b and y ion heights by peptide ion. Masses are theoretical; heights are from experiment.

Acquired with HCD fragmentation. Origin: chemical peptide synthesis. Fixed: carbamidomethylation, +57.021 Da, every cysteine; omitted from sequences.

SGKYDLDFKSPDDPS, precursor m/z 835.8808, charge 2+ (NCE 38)
145.061[4%] b2
203.103[100%] y2
273.156[17%] b3
318.130[13%] y3
436.219[29%] b4
530.209[17%] y5
551.246[17%] b5
617.241[7%] y6
664.330[7%] b6
745.336[4%] y7
779.357[7%] b7
892.405[2%] y8
926.425[3%] b8
1054.520[2%] b9
1141.552[2%] b10

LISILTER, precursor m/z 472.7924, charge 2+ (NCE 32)
175.119[8%] y1
227.175[17%] b2
304.162[2%] y2
314.207[6%] b3
405.209[8%] y3
518.293[19%] y4
631.377[9%] y5
718.409[100%] y6
831.493[6%] y7

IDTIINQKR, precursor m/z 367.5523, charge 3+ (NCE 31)
175.119[59%] y1
229.118[9%] b2
273.161[6%] y4++
303.214[6%] y2
329.703[20%] y5++
330.166[7%] b3
386.245[20%] y6++
431.272[12%] y3
436.769[12%] y7++
494.283[17%] y8++
545.315[72%] y4
658.399[100%] y5
771.484[18%] y6

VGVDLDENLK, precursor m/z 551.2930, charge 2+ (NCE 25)
147.113[5%] y1
157.097[26%] b2
256.166[19%] b3
260.197[2%] y2
371.193[17%] b4
374.240[4%] y3
423.714[1%] y7++
473.248[24%] y8++
484.277[5%] b5
501.759[5%] y9++
503.282[9%] y4
599.304[2%] b6
618.309[37%] y5
731.393[36%] y6
846.420[100%] y7
945.489[24%] y8
955.473[2%] b9
1002.510[64%] y9

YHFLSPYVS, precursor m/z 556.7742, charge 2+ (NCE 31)
106.050[17%] y1
205.118[35%] y2
301.130[35%] b2
373.187[35%] b6++
448.198[43%] b3
561.282[21%] b4
648.314[76%] b5
745.367[24%] b6
908.430[100%] b7
1007.499[6%] b8

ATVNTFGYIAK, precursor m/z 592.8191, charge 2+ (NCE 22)
147.113[8%] y1
173.092[31%] b2
218.150[17%] y2
272.160[3%] b3
331.234[8%] y3
386.203[11%] b4
487.251[10%] b5
494.297[3%] y4
506.777[45%] y9++
551.319[28%] y5
557.301[15%] y10++
698.387[41%] y6
799.435[44%] y7
854.404[3%] b8
913.478[100%] y8
967.488[3%] b9
1012.546[50%] y9

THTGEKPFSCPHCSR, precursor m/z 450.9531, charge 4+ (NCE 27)
175.119[8%] y1
239.114[86%] b2
262.151[8%] y2
328.650[17%] y5++
340.162[9%] b3
376.190[5%] b7++
383.164[81%] y9+++
397.183[5%] b4
408.666[6%] y6++
422.182[26%] y3
452.182[29%] y7++
487.884[14%] y12+++
521.566[82%] y13+++
525.716[36%] y8++
526.226[46%] b5
559.241[10%] y4
567.252[9%] y14+++
574.242[100%] y9++
654.321[11%] b6
656.293[47%] y5
702.811[6%] y11++
816.324[10%] y6
903.356[15%] y7

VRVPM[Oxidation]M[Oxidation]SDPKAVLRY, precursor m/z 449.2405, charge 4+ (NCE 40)
178.126[2%] b3++
182.081[6%] y1
226.653[11%] b4++
256.177[48%] b2
300.170[17%] b5++
338.182[6%] y2
355.245[71%] b3
373.688[2%] b6++
375.237[15%] y6++
423.763[38%] y7++
451.266[18%] y3
550.335[23%] y4
598.311[1%] y10++
599.333[17%] b5
621.372[100%] y5
749.467[31%] y6
846.520[9%] y7

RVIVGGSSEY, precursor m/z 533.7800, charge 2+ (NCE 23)
182.081[66%] y1
256.177[2%] b2
291.690[2%] b6++
311.124[6%] y2
335.206[3%] b7++
369.261[12%] b3
378.722[1%] b8++
398.156[3%] y3
443.243[6%] b9++
468.329[21%] b4
485.188[2%] y4
525.351[4%] b5
542.209[2%] y5
582.372[7%] b6
599.231[7%] y6
669.404[26%] b7
698.299[7%] y7
756.436[32%] b8
885.479[100%] b9

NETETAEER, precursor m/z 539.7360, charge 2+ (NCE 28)
175.119[3%] y1
244.093[46%] b2
304.162[11%] y2
345.140[4%] b3
418.193[3%] y7++
433.204[8%] y3
504.241[13%] y4
605.289[33%] y5
734.332[33%] y6
835.379[100%] y7

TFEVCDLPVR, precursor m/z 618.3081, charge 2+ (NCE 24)
175.119[6%] y1
249.123[79%] b2
274.187[2%] y2
371.240[51%] y3
378.166[68%] b3
380.195[7%] y6++
429.729[6%] y7++
477.234[19%] b4
484.324[20%] y4
494.250[11%] y8++
567.784[12%] y9++
599.351[26%] y5
637.265[3%] b5
752.292[5%] b6
759.382[92%] y6
858.450[70%] y7
865.376[6%] b7
987.493[100%] y8
1134.561[2%] y9

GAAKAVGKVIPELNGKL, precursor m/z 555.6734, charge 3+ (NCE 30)
129.066[16%] b2
132.102[20%] y1
200.103[9%] b3
216.134[1%] y4++
260.197[10%] y2
317.218[22%] y3
328.198[9%] b4
342.214[17%] b8++
385.724[47%] y7++
391.748[78%] b9++
399.235[22%] b5
431.261[5%] y4
442.266[8%] y8++
448.290[100%] b10++
496.816[3%] b11++
498.303[44%] b6
544.345[12%] y5
561.338[11%] b12++
584.358[2%] y11++
617.880[6%] b13++
669.411[9%] y13++
673.388[5%] y6
674.901[2%] b14++
683.420[38%] b8
703.412[3%] b15++
733.459[2%] y14++
768.977[2%] y15++
770.441[76%] y7
782.488[42%] b9
883.525[8%] y8
895.572[39%] b10
982.593[3%] y9
1121.668[1%] b12